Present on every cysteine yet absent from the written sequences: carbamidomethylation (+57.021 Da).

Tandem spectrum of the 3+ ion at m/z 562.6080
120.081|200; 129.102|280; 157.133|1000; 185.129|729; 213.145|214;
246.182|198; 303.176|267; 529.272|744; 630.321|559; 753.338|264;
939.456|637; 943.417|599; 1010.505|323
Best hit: AARDELDDGLTPEQR (prob. 90%)
Calculated monoisotopic mass: 1684.8016 Da
Precursor error: +0.3 ppm
Intensity explained: 40%
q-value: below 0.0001
Order taken from the database: A1-G9, P12-E13, Q14-R15
Fragment matches: 303.18 [y2], 529.27 [y4], 630.32 [y5], 943.42 [b9], 753.34 [b7-18]

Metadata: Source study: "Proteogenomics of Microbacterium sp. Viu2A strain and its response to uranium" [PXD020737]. This one is from Microbacterium sp. Shotgun proteomics of the bacterium Microbacterium sp. Viu2A exposed to 10 µM uranyl nitrate versus an unexposed control. Cells were sampled 30 min, 4 h and 24 h after exposure, and proteins were identified against a database derived from the strain's complete genome. The sample: strain: Viu2A. The digesting enzyme was trypsin. Instrument of acquisition: Q Exactive HF.